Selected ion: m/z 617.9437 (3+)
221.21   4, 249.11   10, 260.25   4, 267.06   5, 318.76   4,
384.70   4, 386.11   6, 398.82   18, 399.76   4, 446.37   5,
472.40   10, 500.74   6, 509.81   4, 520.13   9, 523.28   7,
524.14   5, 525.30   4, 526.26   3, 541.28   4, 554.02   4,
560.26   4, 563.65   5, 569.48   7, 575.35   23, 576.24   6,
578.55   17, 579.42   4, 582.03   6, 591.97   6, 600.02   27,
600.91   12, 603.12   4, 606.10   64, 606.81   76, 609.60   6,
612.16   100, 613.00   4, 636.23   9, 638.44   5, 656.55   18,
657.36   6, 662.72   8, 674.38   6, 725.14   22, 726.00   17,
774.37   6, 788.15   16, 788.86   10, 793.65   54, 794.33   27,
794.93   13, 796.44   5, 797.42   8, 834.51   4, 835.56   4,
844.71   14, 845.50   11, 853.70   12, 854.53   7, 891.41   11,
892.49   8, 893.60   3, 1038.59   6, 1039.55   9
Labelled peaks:
260.25  y2
560.26  y4
674.38  y5
834.51  y6
891.41  y7
446.37  y7++
1038.59  y8
520.13  y8++
600.02  y9++
656.55  y10++
725.14  y11++
793.65  y12++
267.06  b2
541.28  b4
509.81  b8++
853.70  b13++
249.11  b2-H2O
386.11  b3-H2O
523.28  b4-H2O
636.23  b5-H2O
472.40  b7-H2O++
612.16  precursor-H2O+++
Peptide: EHHHIC[Carbamidomethyl]FGC[Carbamidomethyl]NYHLK, confident
PTMs: carbamidomethylation on C6 and carbamidomethylation on C9
Molecular formula: C81H114N26O21S2
Mass error: -0.0 ppm
Intensity explained: 42%
Bond coverage: 11 of 13
Neutral mass: 1850.809 Da
Order not shown by the fragments: E1-H2, Y11-H12

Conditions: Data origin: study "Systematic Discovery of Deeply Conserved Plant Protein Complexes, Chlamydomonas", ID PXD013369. The material is from Chlamydomonas reinhardtii. Enzyme: trypsin. Fragment m/z values are accurate only to about 0.5.